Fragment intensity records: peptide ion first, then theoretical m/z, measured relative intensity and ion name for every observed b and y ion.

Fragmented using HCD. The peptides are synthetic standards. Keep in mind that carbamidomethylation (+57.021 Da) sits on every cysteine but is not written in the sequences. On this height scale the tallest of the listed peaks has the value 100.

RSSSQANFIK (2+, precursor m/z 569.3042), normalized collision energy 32
Masse 147.113 Int. 52 (y1)
Masse 260.197 Int. 26 (y2)
Masse 273.635 Int. 2 (b5++)
Masse 309.154 Int. 9 (b6++)
Masse 366.175 Int. 21 (b7++)
Masse 407.265 Int. 8 (y3)
Masse 418.204 Int. 3 (b4)
Masse 439.709 Int. 32 (b8++)
Masse 496.251 Int. 2 (b9++)
Masse 521.308 Int. 2 (y4)
Masse 546.263 Int. 16 (b5)
Masse 592.345 Int. 1 (y5)
Masse 617.300 Int. 20 (b6)
Masse 731.343 Int. 84 (b7)
Masse 807.436 Int. 1 (y7)
Masse 878.411 Int. 100 (b8)
Masse 981.500 Int. 5 (y9)
Masse 991.496 Int. 43 (b9)

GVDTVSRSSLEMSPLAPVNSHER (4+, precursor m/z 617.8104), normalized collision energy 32
Masse 157.097 Int. 25 (b2)
Masse 175.119 Int. 10 (y1)
Masse 272.124 Int. 8 (b3)
Masse 304.162 Int. 3 (y2)
Masse 321.651 Int. 1 (y5++)
Masse 373.172 Int. 7 (b4)
Masse 373.868 Int. 14 (y10+++)
Masse 402.879 Int. 2 (y11+++)
Masse 419.712 Int. 47 (y7++)
Masse 441.220 Int. 5 (y3)
Masse 455.230 Int. 23 (y8++)
Masse 472.240 Int. 2 (b5)
Masse 511.773 Int. 4 (y9++)
Masse 528.253 Int. 6 (y4)
Masse 556.279 Int. 2 (y15+++)
Masse 559.272 Int. 3 (b6)
Masse 560.299 Int. 40 (y10++)
Masse 585.289 Int. 3 (y16+++)
Masse 603.815 Int. 13 (y11++)
Masse 642.295 Int. 33 (y5)
Masse 666.334 Int. 6 (y18+++)
Masse 669.335 Int. 4 (y12++)
Masse 699.357 Int. 1 (y19+++)
Masse 715.373 Int. 6 (b7)
Masse 741.364 Int. 11 (y6)
Masse 765.374 Int. 2 (b22+++)
Masse 771.381 Int. 6 (y21+++)
Masse 780.390 Int. 2 (b15++)
Masse 790.398 Int. 4 (y14++)
Masse 802.405 Int. 2 (b8)
Masse 838.417 Int. 100 (y7)
Masse 877.431 Int. 2 (y16++)
Masse 889.437 Int. 7 (b9)
Masse 909.454 Int. 28 (y8)
Masse 955.481 Int. 2 (y17++)
Masse 1002.521 Int. 6 (b10)
Masse 1022.538 Int. 8 (y9)
Masse 1119.591 Int. 12 (y10)
Masse 1131.564 Int. 11 (b11)
Masse 1147.558 Int. 2 (b22++)
Masse 1206.623 Int. 4 (y11)
Masse 1262.604 Int. 2 (b12)
Masse 1349.637 Int. 2 (b13)

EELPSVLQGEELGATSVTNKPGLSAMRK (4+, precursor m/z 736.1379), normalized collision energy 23
Masse 147.113 Int. 2 (y1)
Masse 259.092 Int. 26 (b2)
Masse 372.177 Int. 11 (b3)
Masse 497.277 Int. 2 (y14+++)
Masse 520.956 Int. 2 (y15+++)
Masse 539.963 Int. 2 (y16+++)
Masse 551.313 Int. 1 (y10++)
Masse 577.658 Int. 1 (y17+++)
Masse 601.837 Int. 14 (y11++)
Masse 651.372 Int. 9 (y12++)
Masse 655.330 Int. 10 (b6)
Masse 682.693 Int. 5 (y20+++)
Masse 694.888 Int. 19 (y13++)
Masse 725.379 Int. 8 (y21+++)
Masse 745.411 Int. 20 (y14++)
Masse 763.074 Int. 17 (y22+++)
Masse 768.414 Int. 5 (b7)
Masse 780.930 Int. 12 (y15++)
Masse 796.097 Int. 2 (y23+++)
Masse 809.441 Int. 56 (y16++)
Masse 825.107 Int. 2 (y24+++)
Masse 857.458 Int. 100 (y25+++)
Masse 859.482 Int. 8 (y8)
Masse 865.983 Int. 13 (y17++)
Masse 895.153 Int. 10 (y26+++)
Masse 896.472 Int. 3 (b8)
Masse 930.504 Int. 9 (y18++)
Masse 932.480 Int. 3 (b27+++)
Masse 953.494 Int. 5 (b9)
Masse 995.025 Int. 4 (y19++)
Masse 1023.536 Int. 22 (y20++)
Masse 1082.536 Int. 2 (b10)
Masse 1087.565 Int. 7 (y21++)
Masse 1144.107 Int. 2 (y22++)
Masse 1211.579 Int. 7 (b11)

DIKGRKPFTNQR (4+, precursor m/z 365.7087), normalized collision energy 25
Masse 175.119 Int. 8 (y1)
Masse 229.118 Int. 5 (b2)
Masse 259.638 Int. 2 (y4++)
Masse 303.178 Int. 25 (y2)
Masse 348.538 Int. 1 (b9+++)
Masse 368.540 Int. 7 (y9+++)
Masse 411.239 Int. 100 (y10+++)
Masse 414.235 Int. 2 (b4)
Masse 417.220 Int. 19 (y3)
Masse 448.933 Int. 16 (y11+++)
Masse 471.780 Int. 3 (b8++)
Masse 518.268 Int. 7 (y4)
Masse 522.303 Int. 7 (b9++)
Masse 552.307 Int. 5 (y9++)
Masse 579.325 Int. 1 (b10++)
Masse 616.355 Int. 4 (y10++)

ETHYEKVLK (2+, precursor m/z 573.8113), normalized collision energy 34
Masse 147.113 Int. 76 (y1)
Masse 231.098 Int. 3 (b2)
Masse 260.197 Int. 51 (y2)
Masse 359.265 Int. 13 (y3)
Masse 368.156 Int. 32 (b3)
Masse 444.217 Int. 3 (b7++)
Masse 458.766 Int. 100 (y7++)
Masse 487.360 Int. 14 (y4)
Masse 500.759 Int. 6 (b8++)
Masse 509.290 Int. 25 (y8++)
Masse 531.220 Int. 18 (b4)
Masse 616.403 Int. 26 (y5)
Masse 660.262 Int. 20 (b5)
Masse 779.466 Int. 68 (y6)
Masse 788.357 Int. 15 (b6)
Masse 887.426 Int. 21 (b7)
Masse 916.525 Int. 19 (y7)
Masse 1000.510 Int. 13 (b8)

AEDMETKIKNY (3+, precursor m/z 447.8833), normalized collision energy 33
Masse 182.081 Int. 64 (y1)
Masse 201.087 Int. 97 (b2)
Masse 296.124 Int. 69 (y2)
Masse 316.114 Int. 31 (b3)
Masse 333.203 Int. 4 (y5++)
Masse 383.727 Int. 25 (y6++)
Masse 424.219 Int. 100 (y3)
Masse 447.154 Int. 1 (b4)
Masse 448.248 Int. 20 (y7++)
Masse 513.768 Int. 51 (y8++)
Masse 537.303 Int. 45 (y4)
Masse 571.282 Int. 61 (y9++)
Masse 635.803 Int. 17 (y10++)
Masse 665.398 Int. 41 (y5)
Masse 766.446 Int. 73 (y6)
Masse 895.488 Int. 53 (y7)
Masse 1026.529 Int. 9 (y8)
Masse 1141.556 Int. 2 (y9)

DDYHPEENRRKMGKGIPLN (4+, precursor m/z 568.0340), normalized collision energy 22
Masse 133.061 Int. 54 (y1)
Masse 231.061 Int. 9 (b2)
Masse 343.198 Int. 12 (y3)
Masse 461.938 Int. 26 (y12+++)
Masse 504.952 Int. 4 (y13+++)
Masse 531.183 Int. 18 (b4)
Masse 580.318 Int. 75 (y15+++)
Masse 626.004 Int. 30 (y16+++)
Masse 642.979 Int. 38 (b16+++)
Masse 675.330 Int. 10 (b17+++)
Masse 680.358 Int. 27 (y17+++)
Masse 713.025 Int. 100 (b18+++)
Masse 886.321 Int. 7 (b7)

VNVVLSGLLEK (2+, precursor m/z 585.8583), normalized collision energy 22
Masse 147.113 Int. 4 (y1)
Masse 214.119 Int. 100 (b2)
Masse 276.155 Int. 5 (y2)
Masse 313.187 Int. 83 (b3)
Masse 380.234 Int. 1 (y7++)
Masse 389.239 Int. 5 (y3)
Masse 412.255 Int. 30 (b4)
Masse 429.768 Int. 1 (y8++)
Masse 479.303 Int. 6 (y9++)
Masse 502.324 Int. 2 (y4)
Masse 525.340 Int. 13 (b5)
Masse 536.324 Int. 4 (y10++)
Masse 559.345 Int. 19 (y5)
Masse 612.372 Int. 5 (b6)
Masse 646.377 Int. 43 (y6)
Masse 669.393 Int. 1 (b7)
Masse 759.461 Int. 79 (y7)
Masse 782.477 Int. 2 (b8)
Masse 858.529 Int. 71 (y8)
Masse 895.561 Int. 1 (b9)
Masse 957.598 Int. 39 (y9)
Masse 1024.604 Int. 2 (b10)
Masse 1071.641 Int. 6 (y10)

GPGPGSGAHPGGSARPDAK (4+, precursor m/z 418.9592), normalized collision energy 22
Masse 155.081 Int. 24 (b2)
Masse 212.103 Int. 16 (b3)
Masse 218.150 Int. 33 (y2)
Masse 319.170 Int. 11 (y10+++)
Masse 366.177 Int. 17 (b5)
Masse 407.543 Int. 4 (y13+++)
Masse 415.202 Int. 4 (b15+++)
Masse 455.560 Int. 12 (y15+++)
Masse 478.251 Int. 26 (y10++)
Masse 485.896 Int. 23 (b17+++)
Masse 487.911 Int. 49 (y16+++)
Masse 506.918 Int. 100 (y17+++)
Masse 546.781 Int. 5 (y11++)
Masse 610.810 Int. 6 (y13++)
Masse 682.837 Int. 15 (y15++)

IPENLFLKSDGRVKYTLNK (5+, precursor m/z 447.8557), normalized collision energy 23
Masse 147.113 Int. 25 (y1)
Masse 211.144 Int. 8 (b2)
Masse 261.156 Int. 5 (y2)
Masse 360.217 Int. 100 (y9+++)
Masse 374.240 Int. 6 (y3)
Masse 427.570 Int. 4 (y11+++)
Masse 454.230 Int. 10 (b4)
Masse 470.268 Int. 14 (y12+++)
Masse 475.287 Int. 12 (y4)
Masse 507.963 Int. 24 (y13+++)
Masse 533.307 Int. 10 (b14+++)
Masse 539.822 Int. 31 (y9++)
Masse 556.986 Int. 15 (y14+++)
Masse 567.314 Int. 9 (b5)
Masse 579.314 Int. 26 (b10++)
Masse 594.681 Int. 7 (y15+++)
Masse 597.336 Int. 9 (y10++)
Masse 621.344 Int. 15 (b16+++)
Masse 632.695 Int. 22 (y16+++)
Masse 640.852 Int. 36 (y11++)
Masse 675.709 Int. 20 (y17+++)
Masse 704.899 Int. 11 (y12++)

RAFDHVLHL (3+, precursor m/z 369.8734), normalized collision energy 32
Masse 132.102 Int. 22 (y1)
Masse 228.146 Int. 7 (b2)
Masse 269.161 Int. 33 (y2)
Masse 309.690 Int. 2 (y5++)
Masse 314.154 Int. 58 (b5++)
Masse 363.688 Int. 14 (b6++)
Masse 375.214 Int. 12 (b3)
Masse 382.245 Int. 8 (y3)
Masse 420.230 Int. 2 (b7++)
Masse 440.737 Int. 3 (y7++)
Masse 481.313 Int. 3 (y4)
Masse 490.241 Int. 100 (b4)
Masse 627.300 Int. 55 (b5)
Masse 726.368 Int. 12 (b6)
Masse 839.452 Int. 9 (b7)